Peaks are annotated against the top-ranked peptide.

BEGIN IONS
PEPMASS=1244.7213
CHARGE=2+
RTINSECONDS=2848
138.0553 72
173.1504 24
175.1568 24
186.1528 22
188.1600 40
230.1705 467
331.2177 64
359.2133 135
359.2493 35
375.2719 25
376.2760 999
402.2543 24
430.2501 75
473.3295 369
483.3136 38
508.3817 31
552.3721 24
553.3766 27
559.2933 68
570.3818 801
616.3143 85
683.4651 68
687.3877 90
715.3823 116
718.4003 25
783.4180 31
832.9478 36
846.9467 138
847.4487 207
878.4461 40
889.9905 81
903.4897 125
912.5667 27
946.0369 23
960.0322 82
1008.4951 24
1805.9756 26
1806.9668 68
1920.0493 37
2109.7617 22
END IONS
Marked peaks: y1 376.2760; y2 473.3295; y3 570.3818; y4 683.4651; b1 359.2133; b2 430.2501; b3 559.2933; b4 616.3143; b5 715.3823; b6 878.4461; b9(2+) 718.4003; b11(2+) 846.9467; b12 1805.9756; b12(2+) 903.4897; b13(2+) 960.0322; y1-NH3 359.2493; y3-H2O 552.3721; a1 331.2177; a2 402.2543; a5 687.3877; intact tag 230.1705; b11(2+) isotope 847.4487
Peptide: [+229.1629]-EAEGVYEAK[+229.1629]EQLLPPK[+229.1629] 99%
Theoretical neutral mass: 2487.4193 Da | Mass error: +3.5 ppm | Matched intensity: 86% | Bonds covered: 12 of 15 | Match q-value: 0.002 | Source protein: Titin (Ttn, A2ASS6) | Measured neutral mass: 2487.428 Da

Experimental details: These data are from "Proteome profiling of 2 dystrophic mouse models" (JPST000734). Taxonomy: Mus musculus. Sample conditions: strain: C57BL/6 background; material: tibialis anterior muscle; health: mixed: healthy and Duchenne muscular dystrophy models; time: 16 weeks of age; multiplexed genotypes: wild type, mdx, mdx52 (3 mice each); fraction: IEF fraction 49. Proteins were cut into peptides with trypsin. For these measurements the instrument was Q Exactive and fragmentation was done by HCD.